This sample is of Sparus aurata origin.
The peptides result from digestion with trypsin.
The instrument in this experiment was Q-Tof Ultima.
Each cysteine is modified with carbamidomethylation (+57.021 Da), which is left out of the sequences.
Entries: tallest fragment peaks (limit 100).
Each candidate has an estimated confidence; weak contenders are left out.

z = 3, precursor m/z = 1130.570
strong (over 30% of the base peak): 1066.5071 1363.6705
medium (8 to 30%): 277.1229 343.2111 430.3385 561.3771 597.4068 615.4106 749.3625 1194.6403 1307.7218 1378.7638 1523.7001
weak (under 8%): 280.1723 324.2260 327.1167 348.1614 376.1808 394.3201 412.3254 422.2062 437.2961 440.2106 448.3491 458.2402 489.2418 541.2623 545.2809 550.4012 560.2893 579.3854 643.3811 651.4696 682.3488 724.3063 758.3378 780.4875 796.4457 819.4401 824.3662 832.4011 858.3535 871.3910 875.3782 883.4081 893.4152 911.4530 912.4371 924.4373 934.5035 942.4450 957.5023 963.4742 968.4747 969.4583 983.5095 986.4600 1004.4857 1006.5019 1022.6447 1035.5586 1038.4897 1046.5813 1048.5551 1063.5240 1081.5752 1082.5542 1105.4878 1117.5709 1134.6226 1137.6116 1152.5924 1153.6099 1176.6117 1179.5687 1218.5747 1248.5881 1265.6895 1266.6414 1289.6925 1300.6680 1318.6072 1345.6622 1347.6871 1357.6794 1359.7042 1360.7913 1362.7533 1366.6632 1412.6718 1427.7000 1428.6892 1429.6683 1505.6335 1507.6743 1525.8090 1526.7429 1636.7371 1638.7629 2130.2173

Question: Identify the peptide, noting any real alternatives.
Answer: ILPLLTENQDGLAFEVICPSIPGYGFSDAPR 99%

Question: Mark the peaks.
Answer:
| m/z | ion |
|---|---|
| 343.2111 | y3 |
| 458.2402 | y4 |
| 749.3625 | y7 |
| 912.4371 | y8 |
| 969.4583 | y9 |
| 1066.5071 | y10 |
| 1179.5687 | y11 |
| 1363.6705 | y13 |
| 682.3488 | y13++ |
| 1523.7001 | y14 |
| 1006.5019 | y18++ |
| 1248.5881 | y23++ |
| 324.2260 | b3 |
| 550.4012 | b5 |
| 780.4875 | b7 |
| 1137.6116 | b10 |
| 1194.6403 | b11 |
| 1307.7218 | b12 |
| 1378.7638 | b13 |
| 1525.8090 | b14 |
| 1345.6622 | y13-H2O |
| 924.4373 | y17-NH3++ |
| 1176.6117 | b11-H2O |
| 1289.6925 | b12-H2O |

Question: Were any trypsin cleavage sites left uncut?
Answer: No.

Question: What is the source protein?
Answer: Epoxide hydrolase 1 (LOC115596303, A0A671YVR0), residues 312 to 342.

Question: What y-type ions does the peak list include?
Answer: y3, y4, y7, y8, y9, y10, y11, y13, y14, y18 and y23.